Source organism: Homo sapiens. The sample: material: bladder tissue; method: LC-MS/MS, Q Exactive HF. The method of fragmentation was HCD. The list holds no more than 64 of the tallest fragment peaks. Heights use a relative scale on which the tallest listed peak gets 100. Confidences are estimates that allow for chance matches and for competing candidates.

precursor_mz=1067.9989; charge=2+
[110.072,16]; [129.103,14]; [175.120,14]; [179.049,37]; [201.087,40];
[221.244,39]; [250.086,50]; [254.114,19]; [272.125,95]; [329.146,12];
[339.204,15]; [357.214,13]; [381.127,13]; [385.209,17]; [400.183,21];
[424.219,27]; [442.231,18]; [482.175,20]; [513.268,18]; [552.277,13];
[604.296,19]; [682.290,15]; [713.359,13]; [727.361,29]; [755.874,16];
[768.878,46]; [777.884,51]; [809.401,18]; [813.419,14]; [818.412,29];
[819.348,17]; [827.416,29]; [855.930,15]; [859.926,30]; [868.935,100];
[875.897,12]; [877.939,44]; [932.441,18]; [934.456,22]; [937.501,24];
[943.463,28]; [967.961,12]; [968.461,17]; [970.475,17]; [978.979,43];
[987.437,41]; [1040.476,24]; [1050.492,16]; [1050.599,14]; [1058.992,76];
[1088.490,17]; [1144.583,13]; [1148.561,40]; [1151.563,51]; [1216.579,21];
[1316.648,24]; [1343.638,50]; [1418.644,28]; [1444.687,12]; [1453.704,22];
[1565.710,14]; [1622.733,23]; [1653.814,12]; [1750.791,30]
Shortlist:
* EAALGAGFSDKTPAHTVTMAC[+57.0215] [0.99]
Elemental formula: C90H143N25O31S2; Theoretical neutral mass: 2133.9823 Da; Share of listed intensity explained: 74%; Protein match: Trifunctional enzyme subunit beta, mitochondrial (HADHB, P55084); Species: Homo sapiens; Precursor neutral mass: 2133.983 Da; Residues the ladder does not order: E1-A2, S9-D10, P13-A14
Annotation:
[110.072,16] [H immonium]; [129.103,14] [?]; [175.120,14] [?]; [179.049,37] [y1]; [201.087,40] [b2];
[221.244,39] [?]; [250.086,50] [y2]; [254.114,19] [b3-H2O]; [272.125,95] [b3]; [329.146,12] [?];
[339.204,15] [?]; [357.214,13] [a4]; [381.127,13] [y3]; [385.209,17] [b4]; [400.183,21] [?];
[424.219,27] [b5-H2O]; [442.231,18] [b5]; [482.175,20] [y4]; [513.268,18] [b6]; [552.277,13] [b7-H2O];
[604.296,19] [?]; [682.290,15] [y6]; [713.359,13] [?]; [727.361,29] [b15++]; [755.874,16] [?];
[768.878,46] [b16-H2O++]; [777.884,51] [b16++]; [809.401,18] [?]; [813.419,14] [?]; [818.412,29] [b17-H2O++];
[819.348,17] [y7]; [827.416,29] [b17++]; [855.930,15] [?]; [859.926,30] [?]; [868.935,100] [b18-H2O++];
[875.897,12] [y17++]; [877.939,44] [b18++]; [932.441,18] [y18++]; [934.456,22] [b19-H2O++]; [937.501,24] [?];
[943.463,28] [b19++]; [967.961,12] [y19++]; [968.461,17] [y19++ iso1]; [970.475,17] [b20-NH3++]; [978.979,43] [b20++];
[987.437,41] [y9]; [1040.476,24] [?]; [1050.492,16] [?]; [1050.599,14] [?]; [1058.992,76] [precursor-H2O++];
[1088.490,17] [y10]; [1144.583,13] [?]; [1148.561,40] [b12]; [1151.563,51] [?]; [1216.579,21] [y11];
[1316.648,24] [b14]; [1343.638,50] [?]; [1418.644,28] [y13]; [1444.687,12] [?]; [1453.704,22] [b15];
[1565.710,14] [y14]; [1622.733,23] [y15]; [1653.814,12] [b17]; [1750.791,30] [y17]